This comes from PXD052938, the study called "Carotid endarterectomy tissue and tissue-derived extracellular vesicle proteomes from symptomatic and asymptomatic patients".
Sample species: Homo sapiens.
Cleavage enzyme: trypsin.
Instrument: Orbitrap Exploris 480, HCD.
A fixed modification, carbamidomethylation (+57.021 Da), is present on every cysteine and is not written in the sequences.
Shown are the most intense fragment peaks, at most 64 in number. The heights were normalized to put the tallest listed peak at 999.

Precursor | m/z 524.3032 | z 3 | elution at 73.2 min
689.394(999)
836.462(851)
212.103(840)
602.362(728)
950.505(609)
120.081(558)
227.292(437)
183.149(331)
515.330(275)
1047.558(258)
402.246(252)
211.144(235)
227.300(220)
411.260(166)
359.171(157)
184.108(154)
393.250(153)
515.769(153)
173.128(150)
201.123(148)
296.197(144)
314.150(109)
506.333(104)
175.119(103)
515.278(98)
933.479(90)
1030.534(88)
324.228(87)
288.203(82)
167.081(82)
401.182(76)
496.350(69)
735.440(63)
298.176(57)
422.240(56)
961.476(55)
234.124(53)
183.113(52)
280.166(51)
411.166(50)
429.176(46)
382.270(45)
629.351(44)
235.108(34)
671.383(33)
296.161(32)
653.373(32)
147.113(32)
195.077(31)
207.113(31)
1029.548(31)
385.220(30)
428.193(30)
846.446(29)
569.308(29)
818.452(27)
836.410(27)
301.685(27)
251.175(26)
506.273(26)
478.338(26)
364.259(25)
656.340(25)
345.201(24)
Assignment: ISLPLPNFSSLNLR
Confidence: firm, 99%
Runners-up: none close
Modified residues: none; Chemical formula: C72H119N19O20; Share of listed intensity explained: 84%; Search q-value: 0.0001; Species: Homo sapiens
Assignments: 175.12 -> y1; 288.20 -> y2; 402.25 -> y3; 515.33 -> y4; 602.36 -> y5; 301.69 -> y5++; 689.39 -> y6; 345.20 -> y6++; 836.46 -> y7; 950.51 -> y8; 1047.56 -> y9; 629.35 -> y11++; 201.12 -> b2; 411.26 -> b4; 735.44 -> b7; 385.22 -> y3-NH3; 671.38 -> y6-H2O; 818.45 -> y7-H2O; 933.48 -> y8-NH3; 1029.55 -> y9-H2O; 1030.53 -> y9-NH3; 515.28 -> y9-H2O++; 515.77 -> y9-NH3++; 183.11 -> b2-H2O; 296.20 -> b3-H2O; 393.25 -> b4-H2O; 506.33 -> b5-H2O; 173.13 -> a2; 183.15 -> LP-CO internal; 184.11 -> PN-CO internal; 207.11 -> FS-CO internal; 211.14 -> LP internal; 212.10 -> PN internal; 235.11 -> FS internal; 280.17 -> SLP-H2O internal; 298.18 -> SLP internal; 324.23 -> LPL internal; 359.17 -> PNF internal; 422.24 -> PLPN internal; 569.31 -> PLPNF internal; 656.34 -> PLPNFS internal; 120.08 -> imm. F